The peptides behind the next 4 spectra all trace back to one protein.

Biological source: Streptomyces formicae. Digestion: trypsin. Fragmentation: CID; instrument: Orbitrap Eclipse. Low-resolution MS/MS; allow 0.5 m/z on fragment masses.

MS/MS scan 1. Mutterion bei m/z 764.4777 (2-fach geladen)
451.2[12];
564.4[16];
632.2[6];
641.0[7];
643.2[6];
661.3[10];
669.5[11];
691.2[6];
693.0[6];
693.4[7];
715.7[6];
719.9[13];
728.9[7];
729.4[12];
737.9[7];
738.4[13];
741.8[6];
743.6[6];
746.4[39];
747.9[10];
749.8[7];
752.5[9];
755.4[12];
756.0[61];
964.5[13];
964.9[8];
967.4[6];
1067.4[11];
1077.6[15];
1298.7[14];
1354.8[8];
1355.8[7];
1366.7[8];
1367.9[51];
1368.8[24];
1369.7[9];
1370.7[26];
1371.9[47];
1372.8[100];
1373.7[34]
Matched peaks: y(1) (451.2), y(2) (564.4), y(6) (1067.4), b(5) (964.5), b(6) (1077.6), precursor-H2O(2+) (755.4)
Best match: [TMTpro]-RIFNELK[TMTpro]
Estimated confidence: 95%

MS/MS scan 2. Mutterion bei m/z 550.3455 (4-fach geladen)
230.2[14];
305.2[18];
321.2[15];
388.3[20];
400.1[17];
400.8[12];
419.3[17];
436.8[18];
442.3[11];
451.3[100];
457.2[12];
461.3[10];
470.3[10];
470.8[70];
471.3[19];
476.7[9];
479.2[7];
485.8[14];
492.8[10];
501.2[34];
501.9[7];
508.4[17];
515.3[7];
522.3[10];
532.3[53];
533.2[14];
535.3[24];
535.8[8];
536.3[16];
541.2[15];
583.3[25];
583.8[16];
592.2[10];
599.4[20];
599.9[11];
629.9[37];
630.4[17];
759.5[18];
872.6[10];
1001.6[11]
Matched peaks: y(1) (451.3), y(2)(2+) (442.3), y(3)(2+) (470.8), y(4)(2+) (535.3), y(5)(2+) (599.4), y(5)(3+) (400.1), b(3) (630.4), b(4) (759.5), b(5) (872.6), b(5)(2+) (436.8), b(6) (1001.6), b(6)(2+) (501.2), b(8)(2+) (629.9)
Best match: [TMTpro]-LVLELEQEGK[TMTpro]K[TMTpro]
Estimated confidence: 99%

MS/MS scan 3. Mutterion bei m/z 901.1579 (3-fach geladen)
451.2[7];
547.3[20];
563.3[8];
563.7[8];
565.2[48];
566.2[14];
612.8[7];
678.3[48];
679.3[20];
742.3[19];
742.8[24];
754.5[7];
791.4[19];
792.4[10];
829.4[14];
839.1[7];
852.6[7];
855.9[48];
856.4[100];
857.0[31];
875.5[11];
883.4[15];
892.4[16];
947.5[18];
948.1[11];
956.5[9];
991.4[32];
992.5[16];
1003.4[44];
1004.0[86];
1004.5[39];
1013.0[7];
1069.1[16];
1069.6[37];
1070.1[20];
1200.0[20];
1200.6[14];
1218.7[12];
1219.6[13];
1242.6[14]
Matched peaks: y(3) (451.2), y(4) (565.2), y(5) (678.3), y(6) (791.4), y(7) (892.4), y(8) (991.4), y(10) (1218.7), b(2) (547.3), b(5) (829.4), b(9) (1242.6), b(11)(2+) (742.8), b(13)(2+) (856.4), b(15)(2+) (956.5), b(16)(2+) (1013.0), b(19)(2+) (1200.0), y(7)-NH3 (875.5), y(10)-H2O (1200.6), b(15)-H2O(2+) or b(15)-NH3(2+) (947.5), b(17)(2+) or y(19)-H2O(2+) (1069.1), y(4) 13C (566.2), y(5) 13C (679.3), y(6) 13C (792.4), y(8) 13C (992.5)
Best match: [TMTpro]-QNPGQLNSVQLNIVTLINM[Oxidation]ER
Estimated confidence: 99%

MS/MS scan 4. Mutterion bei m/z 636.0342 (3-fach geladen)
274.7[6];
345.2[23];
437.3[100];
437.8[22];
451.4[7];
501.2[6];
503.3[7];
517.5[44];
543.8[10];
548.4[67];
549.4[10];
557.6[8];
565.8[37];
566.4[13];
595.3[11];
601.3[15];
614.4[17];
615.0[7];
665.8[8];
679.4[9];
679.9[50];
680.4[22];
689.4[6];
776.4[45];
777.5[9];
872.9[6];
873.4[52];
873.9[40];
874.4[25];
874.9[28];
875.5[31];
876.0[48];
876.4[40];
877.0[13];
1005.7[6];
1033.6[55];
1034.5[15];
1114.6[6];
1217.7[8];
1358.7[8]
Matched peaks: y(1) (451.4), y(2) (548.4), y(2)(2+) (274.7), y(3) (679.4), y(4) (776.4), y(5) (873.4), y(5)(2+) (437.3), y(8) (1217.7), b(3) (689.4), b(3)(2+) (345.2), b(6) (1033.6), b(6)(2+) (517.5), b(7)(2+) (565.8), b(8)(2+) (614.4), b(9) (1358.7), b(9)(2+) (679.9), y(2) 13C (549.4), y(4) 13C (777.5), b(6) 13C (1034.5)
Best match: [TMTpro]-RLDGTWPPMPK[TMTpro]
Estimated confidence: 99%

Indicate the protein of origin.
Uncharacterized protein (KY5_6403c, A0A291QI82).

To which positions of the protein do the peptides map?
QNPGQLNSVQLNIVTLINMER (12-32), RLDGTWPPMPK (82-92), RIFNELK (113-119), LVLELEQEGKK (155-165).

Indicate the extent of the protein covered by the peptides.
50 of 183 residues (27%).